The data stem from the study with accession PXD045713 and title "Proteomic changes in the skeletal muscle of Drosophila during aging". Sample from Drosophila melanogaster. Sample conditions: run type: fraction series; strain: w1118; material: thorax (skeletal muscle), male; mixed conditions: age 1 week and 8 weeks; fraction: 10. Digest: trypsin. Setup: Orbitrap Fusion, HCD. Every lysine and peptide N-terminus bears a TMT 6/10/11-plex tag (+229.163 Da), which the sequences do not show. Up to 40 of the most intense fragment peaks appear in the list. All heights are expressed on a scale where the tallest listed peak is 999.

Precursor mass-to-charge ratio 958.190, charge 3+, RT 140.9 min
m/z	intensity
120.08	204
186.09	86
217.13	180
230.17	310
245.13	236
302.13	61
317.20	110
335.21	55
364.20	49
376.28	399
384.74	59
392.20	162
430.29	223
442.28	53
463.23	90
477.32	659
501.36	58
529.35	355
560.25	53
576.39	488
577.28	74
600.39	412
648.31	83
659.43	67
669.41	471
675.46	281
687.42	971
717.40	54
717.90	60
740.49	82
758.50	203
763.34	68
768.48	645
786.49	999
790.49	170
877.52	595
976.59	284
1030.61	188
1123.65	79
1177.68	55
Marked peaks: [(376.28, "y1+ +K"), (477.32, "y2+ +T"), (576.39, "y3+ +V"), (675.46, "y4+ +V"), (790.49, "y5+ +D"), (877.52, "y6+ +S"), (976.59, "y7+ +V"), (1123.65, "y8+ +F"), (317.20, "b1+ +S"), (430.29, "b2+ +L"), (529.35, "b3+ +V"), (600.39, "b4+ +A"), (687.42, "b5+ +S"), (786.49, "b6+ +V"), (1030.61, "b8+ +PF"), (1177.68, "b9+ +F"), (669.41, "b5-H2O+"), (768.48, "b6-H2O+"), (501.36, "a3+"), (659.43, "a5+"), (758.50, "a6+"), (186.09, "int(AN)"), (217.13, "int(PF-CO)"), (245.13, "int(PF)"), (302.13, "int(VSD)"), (392.20, "int(PFF)"), (463.23, "int(PFFA)"), (577.28, "int(PFFAN)"), (648.31, "int(PFFANA)"), (120.08, "F immonium"), (230.17, "whole tag")]
Top candidate: SLVASVPFFANADSNFVSDVVTK
Match probability: 99%
Chemical formula: C126[13C]8H208N28[15N]2O39
Share of listed intensity explained: 95%
Bond coverage: 16 of 22
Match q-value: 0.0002
Measured neutral mass: 2871.548 Da
Order taken from the database: P7-F8, A10-N15